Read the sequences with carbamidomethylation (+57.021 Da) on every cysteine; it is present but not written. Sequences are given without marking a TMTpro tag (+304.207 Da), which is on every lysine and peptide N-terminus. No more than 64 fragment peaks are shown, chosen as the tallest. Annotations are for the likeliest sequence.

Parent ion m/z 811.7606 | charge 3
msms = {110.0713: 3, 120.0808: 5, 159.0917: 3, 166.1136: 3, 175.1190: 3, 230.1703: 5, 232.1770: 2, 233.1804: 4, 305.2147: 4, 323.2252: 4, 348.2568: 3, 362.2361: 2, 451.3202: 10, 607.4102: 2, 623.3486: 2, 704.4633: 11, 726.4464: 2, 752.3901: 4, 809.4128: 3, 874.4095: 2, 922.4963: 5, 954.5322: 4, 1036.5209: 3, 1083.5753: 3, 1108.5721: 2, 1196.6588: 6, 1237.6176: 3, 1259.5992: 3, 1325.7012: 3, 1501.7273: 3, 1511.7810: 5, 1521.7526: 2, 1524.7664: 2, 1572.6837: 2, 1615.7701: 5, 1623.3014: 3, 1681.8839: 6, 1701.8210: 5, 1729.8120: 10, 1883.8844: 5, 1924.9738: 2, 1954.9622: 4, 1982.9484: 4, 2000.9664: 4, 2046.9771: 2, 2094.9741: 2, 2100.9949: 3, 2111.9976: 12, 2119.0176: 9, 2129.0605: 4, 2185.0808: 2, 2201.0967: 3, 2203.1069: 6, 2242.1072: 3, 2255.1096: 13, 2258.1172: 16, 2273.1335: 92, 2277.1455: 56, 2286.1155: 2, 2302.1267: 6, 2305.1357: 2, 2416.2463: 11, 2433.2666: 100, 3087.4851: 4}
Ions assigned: {"451.3202": "y1", "607.4102": "y3", "704.4633": "y4", "1083.5753": "y7", "1196.6588": "y8", "1325.7012": "y9", "1511.7810": "y10", "1681.8839": "y12", "1924.9738": "y14", "1036.5209": "y15 2+", "362.2361": "b1", "623.3486": "b3", "752.3901": "b4", "809.4128": "b5", "922.4963": "b6", "1108.5721": "b7", "1237.6176": "b8", "1501.7273": "b10", "1615.7701": "b11", "1729.8120": "b12", "1883.8844": "b14", "1982.9484": "b15", "1701.8210": "a12", "1954.9622": "a15", "2433.2666": "parent", "120.0808": "F immonium", "159.0917": "W immonium", "305.2147": "intact tag"}
Ranking:
#1 GFNEGLWEIENNPGVK with a sodium ion in place of a proton (+21.982 Da); the site is not settled: high
Source protein: Hepatoma-derived growth factor-related protein 3 (Hdgfl3, Q923W4) | Location: 80-95 | Species: Rattus norvegicus

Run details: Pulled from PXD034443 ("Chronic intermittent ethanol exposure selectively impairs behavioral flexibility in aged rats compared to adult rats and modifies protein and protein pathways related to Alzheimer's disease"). Derived from Rattus norvegicus. Sample conditions: material: hippocampus; time: aged (70 weeks old at start); tmt mix: ethanol gavage and water gavage rats; fraction: 1. For digestion, trypsin was used. The peptides were measured on Q Exactive HF.